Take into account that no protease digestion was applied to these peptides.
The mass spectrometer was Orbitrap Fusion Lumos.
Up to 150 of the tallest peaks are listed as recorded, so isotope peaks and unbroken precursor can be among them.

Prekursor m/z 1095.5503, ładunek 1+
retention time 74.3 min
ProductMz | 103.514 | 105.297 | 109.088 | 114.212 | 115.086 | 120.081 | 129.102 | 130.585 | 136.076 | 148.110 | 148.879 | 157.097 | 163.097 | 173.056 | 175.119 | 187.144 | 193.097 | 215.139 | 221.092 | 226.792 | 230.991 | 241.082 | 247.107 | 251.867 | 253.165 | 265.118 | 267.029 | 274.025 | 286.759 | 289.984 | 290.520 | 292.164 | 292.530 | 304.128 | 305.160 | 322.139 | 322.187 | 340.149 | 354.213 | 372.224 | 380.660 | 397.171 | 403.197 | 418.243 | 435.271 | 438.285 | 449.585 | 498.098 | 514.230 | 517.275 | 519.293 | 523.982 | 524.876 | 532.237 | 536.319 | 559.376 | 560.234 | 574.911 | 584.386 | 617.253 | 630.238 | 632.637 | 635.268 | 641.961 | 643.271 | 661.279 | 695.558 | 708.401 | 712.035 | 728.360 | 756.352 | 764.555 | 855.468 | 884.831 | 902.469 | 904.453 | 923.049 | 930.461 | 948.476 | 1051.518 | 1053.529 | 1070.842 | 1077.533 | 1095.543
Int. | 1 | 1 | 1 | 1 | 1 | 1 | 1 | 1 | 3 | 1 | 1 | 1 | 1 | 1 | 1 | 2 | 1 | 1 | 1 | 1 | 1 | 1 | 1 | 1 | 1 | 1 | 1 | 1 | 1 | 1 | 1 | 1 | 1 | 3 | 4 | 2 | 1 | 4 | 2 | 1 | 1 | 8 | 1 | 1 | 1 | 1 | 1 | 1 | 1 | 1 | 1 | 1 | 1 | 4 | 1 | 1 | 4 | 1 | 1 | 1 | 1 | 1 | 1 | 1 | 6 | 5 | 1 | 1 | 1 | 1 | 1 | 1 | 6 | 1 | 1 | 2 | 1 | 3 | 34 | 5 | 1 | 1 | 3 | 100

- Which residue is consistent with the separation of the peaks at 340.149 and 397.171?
  The distance between the peaks is 57.022, which fits the residue mass of glycine (G), 57.021.

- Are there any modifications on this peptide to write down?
  Yes, modified as follows: cyclisation to pyroglutamate on the N-terminus.

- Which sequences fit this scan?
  {"[Gln->pyro-Glu]-QEVGYTIRF": "99%"}

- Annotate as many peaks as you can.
  120.081 (immonium F) | 136.076 (immonium Y) | 241.082 (b2) | 304.128 (int GYT-H2O) | 322.139 (int GYT) | 322.187 (y2) | 340.149 (b3) | 397.171 (b4) | 435.271 (y3) | 519.293 (y4-NH3) | 532.237 (a5) | 536.319 (y4) | 560.234 (b5) | 643.271 (b6-H2O) | 661.279 (b6) | 756.352 (b7-H2O) | 855.468 (y7) | 902.469 (a8) | 930.461 (b8) | 1077.533 (prec-H2O) | 1095.543 (prec)

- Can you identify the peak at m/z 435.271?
  m/z 435.271 is assigned as y3, that is, the last 3 residues (IRF), charge 1+.

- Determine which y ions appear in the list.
  y2, y3, y4 and y7.